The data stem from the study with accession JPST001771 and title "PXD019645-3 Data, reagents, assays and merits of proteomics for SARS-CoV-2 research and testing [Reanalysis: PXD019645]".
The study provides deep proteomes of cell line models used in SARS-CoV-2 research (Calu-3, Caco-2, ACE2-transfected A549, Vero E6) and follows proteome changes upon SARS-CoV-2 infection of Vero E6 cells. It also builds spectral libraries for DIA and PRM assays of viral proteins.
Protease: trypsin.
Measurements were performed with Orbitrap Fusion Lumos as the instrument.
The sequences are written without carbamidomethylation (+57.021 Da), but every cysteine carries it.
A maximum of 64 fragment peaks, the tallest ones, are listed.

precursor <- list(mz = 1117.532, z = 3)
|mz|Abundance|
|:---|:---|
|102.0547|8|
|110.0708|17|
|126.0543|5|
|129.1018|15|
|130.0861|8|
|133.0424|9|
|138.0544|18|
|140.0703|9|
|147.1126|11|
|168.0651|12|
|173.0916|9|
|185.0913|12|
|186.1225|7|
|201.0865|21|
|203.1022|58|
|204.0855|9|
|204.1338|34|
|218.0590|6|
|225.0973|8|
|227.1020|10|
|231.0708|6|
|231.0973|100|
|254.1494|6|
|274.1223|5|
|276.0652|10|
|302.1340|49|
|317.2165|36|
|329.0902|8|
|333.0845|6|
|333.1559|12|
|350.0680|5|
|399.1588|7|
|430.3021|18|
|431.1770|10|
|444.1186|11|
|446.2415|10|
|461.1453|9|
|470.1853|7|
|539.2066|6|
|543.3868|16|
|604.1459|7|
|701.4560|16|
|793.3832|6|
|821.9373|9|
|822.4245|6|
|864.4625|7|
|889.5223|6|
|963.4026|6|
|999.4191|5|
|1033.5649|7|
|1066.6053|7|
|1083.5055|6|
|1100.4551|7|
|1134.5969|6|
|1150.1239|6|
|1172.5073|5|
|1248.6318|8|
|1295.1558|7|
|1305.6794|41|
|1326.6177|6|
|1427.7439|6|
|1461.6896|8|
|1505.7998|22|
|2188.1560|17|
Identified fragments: 147.1126 (y1 +K), 204.1338 (y2 +G), 317.2165 (y3 +L), 430.3021 (y4 +L), 543.3868 (y5 +L), 701.4560 (y7 +GT), 889.5223 (y9 +GM), 1033.5649 (y11 +GS), 1305.6794 (y15), 1505.7998 (y17 +SL), 821.9373 (y18^2 +H), 231.0973 (b2 +TE), 302.1340 (b3 +A), 431.1770 (b4 +E), 129.1018 (y1-H2O), 130.0861 (y1-NH3), 186.1225 (y2-H2O), 470.1853 (b5-H2O), 203.1022 (a2), 173.0916 (int EA-CO), 201.0865 (int EA), 218.0590 (int GC), 225.0973 (int HS), 274.1223 (int CL), 276.0652 (int CD), 333.0845 (int GCD), 333.1559 (int QGF), 446.2415 (int LQGF), 102.0547 (imm(E)), 110.0708 (imm(H)), 133.0424 (imm(C(cam)))
Proposed peptide: TEAEGCDCLQGFQLVHSLGGGTGSGMGTLLLGK
Conf.: fairly confident
Modifications: only the fixed ones
Chemical formula: C140H228N40O49S3
Calculated mass: 3349.5741 Da
Cleavages seen: 14 of 32
Observed mass: 3349.574 Da
Residues the ladder does not order: T1-E2, G5-V15, S17-L18, G19-T22, G23-S24, G25-M26, G27-T28